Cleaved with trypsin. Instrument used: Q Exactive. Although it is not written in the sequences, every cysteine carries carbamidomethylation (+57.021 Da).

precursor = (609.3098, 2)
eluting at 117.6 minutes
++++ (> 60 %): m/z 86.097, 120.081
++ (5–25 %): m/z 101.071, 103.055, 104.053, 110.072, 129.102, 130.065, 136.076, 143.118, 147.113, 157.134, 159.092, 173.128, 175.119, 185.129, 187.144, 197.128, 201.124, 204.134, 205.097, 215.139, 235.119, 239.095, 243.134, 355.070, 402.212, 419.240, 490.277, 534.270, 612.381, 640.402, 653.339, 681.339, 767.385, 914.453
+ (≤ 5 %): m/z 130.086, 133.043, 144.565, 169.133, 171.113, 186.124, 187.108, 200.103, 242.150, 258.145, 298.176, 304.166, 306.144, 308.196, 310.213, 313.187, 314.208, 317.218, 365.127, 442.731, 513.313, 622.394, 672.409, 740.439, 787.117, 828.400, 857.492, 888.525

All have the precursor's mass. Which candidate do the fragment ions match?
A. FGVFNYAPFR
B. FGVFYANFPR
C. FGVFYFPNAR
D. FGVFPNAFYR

A: FGVFNYAPFR.

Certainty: high
Fragment ions: 120.081 is immonium F, 914.453 is y7, 205.097 is b2, 175.119 is y1, 490.277 is y4, 136.076 is immonium Y, 402.212 is y3-NH3, 419.240 is y3, 767.385 is y6, 653.339 is y5, 304.166 is b3